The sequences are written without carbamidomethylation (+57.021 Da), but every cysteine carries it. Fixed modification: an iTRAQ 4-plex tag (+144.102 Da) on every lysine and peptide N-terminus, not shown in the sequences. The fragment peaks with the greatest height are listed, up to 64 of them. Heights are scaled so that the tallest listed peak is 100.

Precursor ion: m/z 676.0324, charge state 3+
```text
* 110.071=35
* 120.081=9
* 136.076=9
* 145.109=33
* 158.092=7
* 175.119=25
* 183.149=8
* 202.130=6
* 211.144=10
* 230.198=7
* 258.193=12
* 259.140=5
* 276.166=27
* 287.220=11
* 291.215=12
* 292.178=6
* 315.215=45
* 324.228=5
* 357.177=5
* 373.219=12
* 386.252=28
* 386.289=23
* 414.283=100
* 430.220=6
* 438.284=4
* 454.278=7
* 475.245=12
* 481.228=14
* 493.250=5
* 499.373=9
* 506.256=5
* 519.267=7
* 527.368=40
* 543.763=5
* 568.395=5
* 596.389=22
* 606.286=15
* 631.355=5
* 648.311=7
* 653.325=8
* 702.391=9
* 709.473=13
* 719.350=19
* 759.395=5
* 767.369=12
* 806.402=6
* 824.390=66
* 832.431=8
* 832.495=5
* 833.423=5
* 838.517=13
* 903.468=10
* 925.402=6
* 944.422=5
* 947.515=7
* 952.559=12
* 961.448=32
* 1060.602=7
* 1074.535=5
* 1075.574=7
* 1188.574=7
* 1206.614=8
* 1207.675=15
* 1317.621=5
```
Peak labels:
y1 +R 175.119
y2 +T 276.166
y4 +TE 506.256
y5 +F 653.325
y6 +N 767.369
y7 +G 824.390
y8 +H 961.448
y8++ 481.228
y9 +L 1074.535
y10 +N 1188.574
y11 +E 1317.621
b1 +I 258.193
b2 +Q 386.252
b4 +PL 596.389
b5 +L 709.473
b6 +E 838.517
b7 +N 952.559
y1-NH3 158.092
y2-NH3 259.140
y8-NH3 944.422
a1 230.198
a4 568.395
internal PL-CO 183.149
internal PL 211.144
internal PLL 324.228
internal LEN 357.177
imm. H 110.071
imm. F 120.081
cleaved tag 145.109
Proposed peptides:
1) IQPLLENLHGNFTETR - 0.99
PTMs: only the fixed ones
Chemical formula: C87[13C]3H144N25[15N]O27
Theoretical neutral mass: 2025.0765 Da
Error: -0.6 ppm
Backbone bonds with an ion: 13 of 15
Protein match: TBC1 domain family member 21 (Tbc1d21, Q9D9D3)
Residues: 104-119
Species: Mus musculus
Precursor neutral mass: 2025.075 Da

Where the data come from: Sampled organism(s): Mus musculus. Recorded for this sample: material: sperm; itraq mix: Cmtm4 knockout and wild type. Peptides were produced with trypsin as the protease. MS used: Q Exactive.